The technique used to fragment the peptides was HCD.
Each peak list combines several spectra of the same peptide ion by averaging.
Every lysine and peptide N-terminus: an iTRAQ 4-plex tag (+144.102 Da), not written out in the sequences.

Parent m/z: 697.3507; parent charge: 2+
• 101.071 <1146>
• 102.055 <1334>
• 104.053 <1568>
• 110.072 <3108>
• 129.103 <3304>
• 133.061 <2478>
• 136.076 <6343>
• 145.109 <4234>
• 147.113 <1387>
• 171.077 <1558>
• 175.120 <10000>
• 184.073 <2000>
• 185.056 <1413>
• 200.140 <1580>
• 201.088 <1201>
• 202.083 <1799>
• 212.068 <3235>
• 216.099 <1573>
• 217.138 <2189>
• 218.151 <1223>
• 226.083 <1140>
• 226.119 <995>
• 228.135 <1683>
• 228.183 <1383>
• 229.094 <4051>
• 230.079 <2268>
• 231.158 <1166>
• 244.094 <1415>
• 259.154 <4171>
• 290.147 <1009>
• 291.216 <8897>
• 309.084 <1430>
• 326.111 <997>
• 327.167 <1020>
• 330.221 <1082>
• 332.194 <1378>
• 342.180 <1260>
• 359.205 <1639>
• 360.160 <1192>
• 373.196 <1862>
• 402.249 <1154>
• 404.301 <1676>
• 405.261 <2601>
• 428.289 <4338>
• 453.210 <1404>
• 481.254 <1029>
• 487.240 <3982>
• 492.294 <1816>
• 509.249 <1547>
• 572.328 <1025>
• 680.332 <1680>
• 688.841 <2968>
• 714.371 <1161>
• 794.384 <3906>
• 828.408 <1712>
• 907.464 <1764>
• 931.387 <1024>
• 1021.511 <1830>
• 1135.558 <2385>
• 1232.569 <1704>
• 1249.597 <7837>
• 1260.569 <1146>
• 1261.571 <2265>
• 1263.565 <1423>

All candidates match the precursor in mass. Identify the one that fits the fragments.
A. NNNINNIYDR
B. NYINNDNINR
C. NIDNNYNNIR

Choice A (NNNINNIYDR). Series b and y, matched ions: 13 for A, 5 for B and 5 for C.

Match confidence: confident
Labelled peaks:
136.08	Y immonium
145.11	cleaved tag
175.12	y1
231.16	a1
259.15	b1
290.15	y2
342.18	internal-NNI
373.20	b2
453.21	y3
487.24	b3
680.33	y5
688.84	prec-NH3++
714.37	b5
794.38	y6
828.41	b6
907.46	y7
1021.51	y8
1135.56	y9